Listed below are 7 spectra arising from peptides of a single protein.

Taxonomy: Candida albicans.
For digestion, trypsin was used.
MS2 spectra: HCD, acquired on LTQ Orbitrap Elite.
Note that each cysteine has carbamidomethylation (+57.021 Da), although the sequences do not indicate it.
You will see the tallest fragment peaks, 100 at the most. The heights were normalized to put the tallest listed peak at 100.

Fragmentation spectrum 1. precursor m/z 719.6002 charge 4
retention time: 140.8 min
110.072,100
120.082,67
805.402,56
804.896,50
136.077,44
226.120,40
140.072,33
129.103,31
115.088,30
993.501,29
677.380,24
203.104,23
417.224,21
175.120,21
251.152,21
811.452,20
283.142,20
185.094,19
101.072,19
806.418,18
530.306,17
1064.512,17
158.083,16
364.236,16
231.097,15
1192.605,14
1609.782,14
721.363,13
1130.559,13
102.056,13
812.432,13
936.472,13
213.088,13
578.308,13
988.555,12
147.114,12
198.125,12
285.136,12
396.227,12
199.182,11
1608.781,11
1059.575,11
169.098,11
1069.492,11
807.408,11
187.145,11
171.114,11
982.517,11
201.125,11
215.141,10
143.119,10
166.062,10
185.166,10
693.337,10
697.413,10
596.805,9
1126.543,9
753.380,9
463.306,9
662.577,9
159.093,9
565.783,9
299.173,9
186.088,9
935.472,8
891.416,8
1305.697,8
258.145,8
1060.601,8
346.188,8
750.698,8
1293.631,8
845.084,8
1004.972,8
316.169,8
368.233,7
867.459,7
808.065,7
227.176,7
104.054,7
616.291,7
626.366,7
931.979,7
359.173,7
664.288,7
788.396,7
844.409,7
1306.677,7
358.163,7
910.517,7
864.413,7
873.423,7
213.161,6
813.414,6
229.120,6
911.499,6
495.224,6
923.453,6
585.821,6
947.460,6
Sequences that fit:
1. ETPQGLIEDFHPAFYHGMQFIAGNR | 99%
Assignments: 101.07 immonium Q | 102.06 a1 | 104.05 immonium M | 110.07 immonium H | 120.08 immonium F | 136.08 immonium Y | 175.12 y1 | 203.10 a2 | 213.09 b2-H2O | 231.10 b2 | 283.14 int(PQG) | 299.17 int(QGL) | 316.17 int(PAF) | 346.19 y3 | 358.16 int(IED) | 396.23 int(PQGL) | 417.22 y4 | 495.22 b5-H2O | 530.31 y5 | 565.78 y10^2 | 616.29 int(PAFYH) | 677.38 y6 | 750.70 y19^3 | 788.40 y20^3 | 804.90 y14^2 | 805.40 y14^2 13C | 807.41 y21^3 | 864.41 b15-H2O^2 | 873.42 b15^2 | 936.47 y8 | 993.50 y9 | 1130.56 b10 | 1293.63 y11 | 1608.78 y14 | 1609.78 y14 13C

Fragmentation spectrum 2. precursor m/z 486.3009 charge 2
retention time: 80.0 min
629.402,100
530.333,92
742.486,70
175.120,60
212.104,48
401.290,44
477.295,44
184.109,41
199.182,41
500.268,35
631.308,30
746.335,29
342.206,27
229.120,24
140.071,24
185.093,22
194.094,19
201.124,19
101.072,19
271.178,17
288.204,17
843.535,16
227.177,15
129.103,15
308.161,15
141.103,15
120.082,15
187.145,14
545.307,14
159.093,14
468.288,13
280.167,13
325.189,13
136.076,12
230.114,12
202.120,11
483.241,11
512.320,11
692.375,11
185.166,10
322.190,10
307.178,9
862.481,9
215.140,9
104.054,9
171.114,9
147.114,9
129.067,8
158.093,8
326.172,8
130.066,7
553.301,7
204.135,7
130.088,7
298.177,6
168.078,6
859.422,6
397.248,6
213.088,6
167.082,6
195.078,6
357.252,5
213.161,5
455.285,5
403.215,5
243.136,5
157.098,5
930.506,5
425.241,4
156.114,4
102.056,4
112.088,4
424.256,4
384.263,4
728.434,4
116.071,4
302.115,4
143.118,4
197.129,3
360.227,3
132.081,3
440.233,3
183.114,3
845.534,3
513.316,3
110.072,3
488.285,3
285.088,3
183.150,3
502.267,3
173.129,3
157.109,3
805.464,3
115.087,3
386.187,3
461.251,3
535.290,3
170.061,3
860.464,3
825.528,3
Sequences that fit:
1. QTIVEILR | 99%
Assignments: 101.07 a1 | 102.06 immonium E | 112.09 immonium R-NH3 | 157.11 y1-H2O | 158.09 y1-NH3 | 175.12 y1 | 185.17 int(IV-CO) | 187.15 int(TI-CO) | 197.13 int(TI-H2O) | 201.12 int(VE-CO) | 202.12 a2 | 212.10 b2-H2O | 213.09 b2-NH3 | 213.16 int(IV) | 215.14 int(TI) | 229.12 int(VE) | 230.11 b2 | 243.14 int(EI) | 271.18 y2-NH3 | 288.20 y2 | 325.19 b3-H2O | 326.17 b3-NH3 | 384.26 y3-NH3 | 401.29 y3 | 424.26 b4-H2O | 425.24 b4-NH3 | 477.30 prec-H2O^2 | 512.32 y4-H2O | 530.33 y4 | 553.30 b5-H2O | 629.40 y5 | 742.49 y6 | 825.53 y7-H2O | 843.54 y7
Likely co-fragmented peptide: LLDMPPMR [z=2] - 227.18 b2 | 342.21 b3 | 403.22 y3 | 500.27 y4 | 631.31 y5 | 746.34 y6 | 859.42 y7

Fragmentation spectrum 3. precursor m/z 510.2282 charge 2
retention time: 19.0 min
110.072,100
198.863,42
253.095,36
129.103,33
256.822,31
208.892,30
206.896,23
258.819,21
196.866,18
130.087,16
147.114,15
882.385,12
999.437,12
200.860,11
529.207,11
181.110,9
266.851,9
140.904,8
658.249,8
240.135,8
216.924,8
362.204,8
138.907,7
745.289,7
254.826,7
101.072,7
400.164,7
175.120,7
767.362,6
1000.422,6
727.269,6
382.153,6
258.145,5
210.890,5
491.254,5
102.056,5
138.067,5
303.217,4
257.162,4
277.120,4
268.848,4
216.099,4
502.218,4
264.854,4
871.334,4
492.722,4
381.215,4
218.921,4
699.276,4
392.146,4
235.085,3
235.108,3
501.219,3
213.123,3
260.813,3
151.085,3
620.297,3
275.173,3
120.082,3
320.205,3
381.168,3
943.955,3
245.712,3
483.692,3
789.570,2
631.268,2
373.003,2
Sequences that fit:
1. HDFEESQK | 99%
Assignments: 101.07 immonium Q | 102.06 immonium E | 110.07 immonium H | 120.08 immonium F | 129.10 y1-H2O | 130.09 y1-NH3 | 147.11 y1 | 235.09 b2-H2O | 253.10 b2 | 257.16 y2-H2O | 258.15 y2-NH3 | 275.17 y2 | 362.20 y3 | 382.15 b3-H2O | 392.15 int(DFE) | 400.16 b3 | 491.25 y4 | 501.22 prec-H2O^2 | 529.21 b4 | 620.30 y5 | 658.25 b5 | 727.27 b6-H2O | 745.29 b6 | 767.36 y6 | 882.39 y7

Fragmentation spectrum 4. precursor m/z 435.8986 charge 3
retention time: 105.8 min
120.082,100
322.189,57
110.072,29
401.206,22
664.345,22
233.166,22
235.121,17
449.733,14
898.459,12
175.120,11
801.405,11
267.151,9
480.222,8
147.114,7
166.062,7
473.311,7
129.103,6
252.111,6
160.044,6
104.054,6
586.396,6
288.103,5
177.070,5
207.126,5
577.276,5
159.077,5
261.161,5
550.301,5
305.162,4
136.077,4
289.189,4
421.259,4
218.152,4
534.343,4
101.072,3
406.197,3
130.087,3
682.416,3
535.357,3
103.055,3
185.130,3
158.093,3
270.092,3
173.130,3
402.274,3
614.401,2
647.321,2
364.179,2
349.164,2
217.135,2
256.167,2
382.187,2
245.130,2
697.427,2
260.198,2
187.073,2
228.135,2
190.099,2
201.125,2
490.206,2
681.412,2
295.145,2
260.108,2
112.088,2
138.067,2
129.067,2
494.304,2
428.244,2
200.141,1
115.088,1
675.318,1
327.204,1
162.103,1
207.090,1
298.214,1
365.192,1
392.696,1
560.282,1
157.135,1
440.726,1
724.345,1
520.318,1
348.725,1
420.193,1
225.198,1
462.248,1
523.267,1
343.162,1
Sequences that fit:
1. LFFPHNLDFR | 99%
Assignments: 110.07 immonium H | 112.09 immonium R-NH3 | 120.08 immonium F | 158.09 y1-NH3 | 175.12 y1 | 200.14 int(NL-CO) | 207.13 int(PH-CO) | 217.14 int(FP-CO) | 228.14 int(NL) | 233.17 a2 | 235.12 int(PH) | 245.13 int(FP) | 252.11 int(HN) | 261.16 b2 | 267.15 int(FF-CO) | 295.15 int(FF) | 305.16 y2-NH3 | 322.19 y2 | 343.16 int(NLD) | 349.16 int(PHN) | 365.19 int(HNL) | 382.19 int(FPH) | 392.70 y6-NH3^2 | 401.21 y6^2 | 420.19 y3-NH3 | 440.73 y7-H2O^2 | 449.73 y7^2 | 462.25 int(PHNL) | 480.22 int(HNLD) | 523.27 y8^2 | 550.30 y4 | 577.28 int(PHNLD) | 647.32 y5-NH3 | 664.35 y5 | 724.35 int(PHNLDF) | 801.41 y6 | 898.46 y7

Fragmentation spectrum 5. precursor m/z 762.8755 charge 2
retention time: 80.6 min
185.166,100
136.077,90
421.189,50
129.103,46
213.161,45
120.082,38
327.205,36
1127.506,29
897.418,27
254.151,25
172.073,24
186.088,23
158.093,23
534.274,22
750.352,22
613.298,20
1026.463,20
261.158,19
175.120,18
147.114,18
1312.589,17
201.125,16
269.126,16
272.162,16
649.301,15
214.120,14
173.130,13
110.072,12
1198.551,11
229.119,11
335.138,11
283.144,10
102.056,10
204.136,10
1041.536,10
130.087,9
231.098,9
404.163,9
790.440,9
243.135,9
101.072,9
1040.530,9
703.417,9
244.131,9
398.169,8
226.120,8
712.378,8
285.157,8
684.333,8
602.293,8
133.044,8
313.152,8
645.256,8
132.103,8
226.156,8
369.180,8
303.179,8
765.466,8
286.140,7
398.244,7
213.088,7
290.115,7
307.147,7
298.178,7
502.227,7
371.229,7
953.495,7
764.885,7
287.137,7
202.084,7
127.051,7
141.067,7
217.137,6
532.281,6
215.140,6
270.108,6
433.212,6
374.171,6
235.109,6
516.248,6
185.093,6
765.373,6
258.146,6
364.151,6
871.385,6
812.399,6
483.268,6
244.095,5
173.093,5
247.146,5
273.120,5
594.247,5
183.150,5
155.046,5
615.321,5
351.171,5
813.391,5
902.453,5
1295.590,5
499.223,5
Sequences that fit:
1. LVNATEFTDICNK | 99%
Assignments: 102.06 immonium E | 120.08 immonium F | 129.10 y1-H2O | 130.09 y1-NH3 | 133.04 immonium C(cam) | 147.11 y1 | 185.17 a2 | 213.16 b2 | 244.13 y2-NH3 | 261.16 y2 | 269.13 int(NAT-H2O) | 285.16 int(VNA) | 287.14 int(NAT) | 327.21 b3 | 364.15 int(FTD) | 398.24 b4 | 404.16 y3-NH3 | 421.19 y3 | 534.27 y4 | 649.30 y5 | 750.35 y6 | 897.42 y7 | 1026.46 y8 | 1127.51 y9 | 1198.55 y10 | 1312.59 y11

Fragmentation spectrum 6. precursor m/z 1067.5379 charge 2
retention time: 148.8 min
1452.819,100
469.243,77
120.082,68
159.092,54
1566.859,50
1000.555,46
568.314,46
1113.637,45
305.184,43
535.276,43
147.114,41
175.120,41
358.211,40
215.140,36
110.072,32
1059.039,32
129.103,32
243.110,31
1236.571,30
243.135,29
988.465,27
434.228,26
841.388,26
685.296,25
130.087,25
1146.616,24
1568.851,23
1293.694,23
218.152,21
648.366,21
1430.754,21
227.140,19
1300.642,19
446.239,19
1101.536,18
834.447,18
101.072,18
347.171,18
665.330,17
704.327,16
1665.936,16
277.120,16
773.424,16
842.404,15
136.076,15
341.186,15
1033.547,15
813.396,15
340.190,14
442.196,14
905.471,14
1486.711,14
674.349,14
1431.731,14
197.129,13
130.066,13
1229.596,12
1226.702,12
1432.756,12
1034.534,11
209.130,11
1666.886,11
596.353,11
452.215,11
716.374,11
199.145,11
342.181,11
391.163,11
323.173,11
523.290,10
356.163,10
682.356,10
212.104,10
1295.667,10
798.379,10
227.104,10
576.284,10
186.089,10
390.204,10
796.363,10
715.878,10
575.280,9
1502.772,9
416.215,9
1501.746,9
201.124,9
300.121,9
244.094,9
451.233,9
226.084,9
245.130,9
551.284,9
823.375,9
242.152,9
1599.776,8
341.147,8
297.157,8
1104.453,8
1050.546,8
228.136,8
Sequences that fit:
1. ELFENAHFIQAWLTESAK | 98%
Assignments: 101.07 immonium Q | 110.07 immonium H | 120.08 immonium F | 129.10 y1-H2O | 130.09 y1-NH3 | 147.11 y1 | 159.09 immonium W | 201.12 y2-NH3 | 215.14 a2 | 218.15 y2 | 243.14 b2 | 305.18 y3 | 390.20 b3 | 391.16 int(FEN) | 416.22 y4-H2O | 434.23 y4 | 535.28 y5 | 551.28 b9^2 | 648.37 y6 | 704.33 b6 | 715.88 y12^2 | 716.37 y12^2 13C | 813.40 a7 | 823.38 b7-H2O | 834.45 y7 | 841.39 b7 | 842.40 b14-NH3^2 | 905.47 y8 | 988.47 b8 | 1033.55 y9 | 1059.04 prec-NH3^2 | 1101.54 b9 | 1146.62 y10 | 1229.60 b10 | 1293.69 y11 | 1300.64 b11 | 1430.75 y12 | 1486.71 b12

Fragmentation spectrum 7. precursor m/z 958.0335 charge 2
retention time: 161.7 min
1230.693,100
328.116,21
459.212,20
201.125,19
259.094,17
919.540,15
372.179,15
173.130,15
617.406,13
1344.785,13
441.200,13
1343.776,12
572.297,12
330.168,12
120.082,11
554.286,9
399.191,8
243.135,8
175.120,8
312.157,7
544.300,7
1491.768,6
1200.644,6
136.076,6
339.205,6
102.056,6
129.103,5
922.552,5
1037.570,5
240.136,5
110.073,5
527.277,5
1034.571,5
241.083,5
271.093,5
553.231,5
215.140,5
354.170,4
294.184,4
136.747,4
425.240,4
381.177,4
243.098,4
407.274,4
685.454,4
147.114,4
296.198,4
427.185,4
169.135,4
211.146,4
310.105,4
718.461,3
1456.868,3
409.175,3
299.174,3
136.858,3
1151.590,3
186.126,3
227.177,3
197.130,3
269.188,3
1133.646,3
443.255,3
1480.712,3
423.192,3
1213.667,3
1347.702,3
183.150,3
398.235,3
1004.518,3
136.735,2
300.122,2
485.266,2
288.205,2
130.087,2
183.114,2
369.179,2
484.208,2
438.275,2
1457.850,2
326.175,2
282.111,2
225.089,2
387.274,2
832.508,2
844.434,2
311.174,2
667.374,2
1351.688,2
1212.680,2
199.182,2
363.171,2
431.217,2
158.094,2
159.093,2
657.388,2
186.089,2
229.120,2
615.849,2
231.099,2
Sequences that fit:
1. SLEELLPVDSFGLQVIR | 99%
Assignments: 102.06 immonium E | 120.08 immonium F | 158.09 y1-NH3 | 169.14 int(PV-CO) | 173.13 a2 | 175.12 y1 | 183.11 b2-H2O | 183.15 int(LP-CO) | 197.13 int(PV) | 199.18 int(LL-CO) | 201.13 b2 | 211.15 int(LP) | 215.14 int(LE-CO) | 227.18 int(LL) | 231.10 int(EE-CO) | 241.08 int(EE-H2O) | 243.14 int(LE) | 259.09 int(EE) | 288.21 y2 | 299.17 int(GLQ) | 312.16 b3-H2O | 330.17 b3 | 354.17 int(LEE-H2O) | 372.18 int(LEE) | 387.27 y3 | 399.19 int(PVDS) | 425.24 int(LPVD) | 431.22 a4 | 441.20 b4-H2O | 459.21 b4 | 485.27 int(LEEL) | 544.30 a5 | 554.29 b5-H2O | 572.30 b5 | 615.85 y11^2 | 667.37 b6-H2O | 832.51 y7 | 919.54 y8 | 1034.57 y9 | 1133.65 y10 | 1212.68 y11-H2O | 1213.67 y11-NH3 | 1230.69 y11 | 1343.78 y12 | 1344.79 y12 13C | 1456.87 y13

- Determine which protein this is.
  DNA-directed RNA polymerase (RPO41, A0A1D8PCA4).

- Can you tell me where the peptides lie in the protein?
  LVNATEFTDICNK (146-158), QTIVEILR (222-229), SLEELLPVDSFGLQVIR (293-309), HDFEESQK (397-404), ETPQGLIEDFHPAFYHGMQFIAGNR (577-601), LFFPHNLDFR (774-783), ELFENAHFIQAWLTESAK (1020-1037).

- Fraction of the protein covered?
  They cover 99 of 1300 residues (8%).